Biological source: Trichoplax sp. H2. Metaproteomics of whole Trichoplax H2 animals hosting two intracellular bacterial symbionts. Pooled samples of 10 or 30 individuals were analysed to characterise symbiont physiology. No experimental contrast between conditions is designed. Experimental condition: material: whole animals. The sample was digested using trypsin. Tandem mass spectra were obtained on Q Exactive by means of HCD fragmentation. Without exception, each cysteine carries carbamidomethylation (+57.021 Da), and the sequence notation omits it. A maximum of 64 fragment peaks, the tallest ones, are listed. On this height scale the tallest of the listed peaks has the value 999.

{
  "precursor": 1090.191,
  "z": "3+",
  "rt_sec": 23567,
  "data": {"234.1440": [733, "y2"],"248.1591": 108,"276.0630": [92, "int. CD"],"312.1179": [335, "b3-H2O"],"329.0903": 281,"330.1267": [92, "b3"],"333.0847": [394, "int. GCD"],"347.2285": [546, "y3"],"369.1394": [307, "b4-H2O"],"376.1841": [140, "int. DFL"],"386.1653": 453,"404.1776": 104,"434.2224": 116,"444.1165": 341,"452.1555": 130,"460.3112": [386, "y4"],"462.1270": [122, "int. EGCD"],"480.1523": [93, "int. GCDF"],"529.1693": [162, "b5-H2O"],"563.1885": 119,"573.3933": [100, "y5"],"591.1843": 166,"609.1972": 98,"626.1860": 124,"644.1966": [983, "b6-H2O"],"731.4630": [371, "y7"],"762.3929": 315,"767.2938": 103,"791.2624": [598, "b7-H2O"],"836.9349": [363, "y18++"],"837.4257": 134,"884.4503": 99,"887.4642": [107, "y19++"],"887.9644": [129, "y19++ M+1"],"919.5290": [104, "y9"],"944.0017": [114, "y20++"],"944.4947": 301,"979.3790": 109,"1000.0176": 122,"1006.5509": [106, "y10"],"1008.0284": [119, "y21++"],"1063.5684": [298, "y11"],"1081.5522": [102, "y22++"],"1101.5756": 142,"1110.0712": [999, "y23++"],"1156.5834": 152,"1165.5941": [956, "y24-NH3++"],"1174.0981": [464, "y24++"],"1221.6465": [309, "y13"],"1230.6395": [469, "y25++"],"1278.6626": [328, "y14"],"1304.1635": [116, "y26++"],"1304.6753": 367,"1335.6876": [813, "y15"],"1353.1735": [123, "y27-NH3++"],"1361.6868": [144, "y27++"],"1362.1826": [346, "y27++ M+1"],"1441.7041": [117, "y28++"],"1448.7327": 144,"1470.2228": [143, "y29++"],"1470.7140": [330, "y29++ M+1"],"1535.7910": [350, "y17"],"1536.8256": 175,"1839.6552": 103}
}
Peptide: EAEGCDFLQGFQLTHSLGGGTGSGMGTLLISK
Assignment confidence: 0.99
Mods: only the fixed ones; Share of listed intensity explained: 75%; From protein: Tubulin beta chain (TRIADDRAFT_22309, B3RS67); Neutral mass: 3267.551 Da